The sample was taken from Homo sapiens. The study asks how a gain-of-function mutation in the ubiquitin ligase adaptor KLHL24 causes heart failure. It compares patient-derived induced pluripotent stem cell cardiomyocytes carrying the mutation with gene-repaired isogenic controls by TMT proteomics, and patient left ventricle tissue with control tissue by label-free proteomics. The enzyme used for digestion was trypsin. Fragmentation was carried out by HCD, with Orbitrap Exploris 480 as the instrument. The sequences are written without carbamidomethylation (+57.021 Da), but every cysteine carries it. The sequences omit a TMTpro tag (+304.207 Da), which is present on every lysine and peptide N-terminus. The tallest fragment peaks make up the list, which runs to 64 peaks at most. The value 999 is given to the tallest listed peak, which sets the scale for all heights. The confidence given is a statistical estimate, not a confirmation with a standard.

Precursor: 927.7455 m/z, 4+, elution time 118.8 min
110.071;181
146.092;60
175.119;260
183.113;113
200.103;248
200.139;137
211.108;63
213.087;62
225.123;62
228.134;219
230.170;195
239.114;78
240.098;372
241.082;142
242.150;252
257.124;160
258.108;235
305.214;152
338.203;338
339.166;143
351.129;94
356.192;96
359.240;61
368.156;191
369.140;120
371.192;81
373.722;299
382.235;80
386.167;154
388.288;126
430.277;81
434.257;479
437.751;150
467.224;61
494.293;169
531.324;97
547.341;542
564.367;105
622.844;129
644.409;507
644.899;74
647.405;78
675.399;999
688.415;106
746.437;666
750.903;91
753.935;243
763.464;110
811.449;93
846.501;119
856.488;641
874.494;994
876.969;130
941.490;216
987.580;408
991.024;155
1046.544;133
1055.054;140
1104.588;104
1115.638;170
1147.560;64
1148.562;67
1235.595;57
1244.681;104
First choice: ELQAQLQEQQVQVEMDMSKPDLTAALR (99%)
PTMs: only the fixed ones; Taxon: Homo sapiens; Residues whose order the peaks leave open: P20-D21, A25-L26
Annotation:
- b3, 675.399
- b5, 874.494
- b4, 746.437
- y8, 856.488
- b2, 547.341
- y6, 644.409
- b1, 434.257
- b6, 987.580
- internal QE-H2O, 240.098
- y1, 175.119
- internal LQ, 242.150
- internal QA, 200.103
- y11 2+, 753.935
- internal QE, 258.108
- internal QV, 228.134
- y14 2+, 941.490
- internal QEQ-H2O, 368.156
- b7, 1115.638
- internal QQ, 257.124
- y15 2+, 991.024
- internal QEQ, 386.167
- cleaved tag, 305.214
- y16 2+, 1055.054
- internal QV-CO, 200.139
- y16-NH3 2+, 1046.544
- y13 2+, 876.969
- a5, 846.501
- y10 2+, 688.415
- b8, 1244.681
- y17 2+, 1104.588
- y5, 531.324
- internal QQV, 356.192
- y12 2+, 811.449
- y4, 430.277
- internal LQE, 371.192
- a3, 647.405
- y9 2+, 644.899
- internal PD, 213.087
- y3, 359.240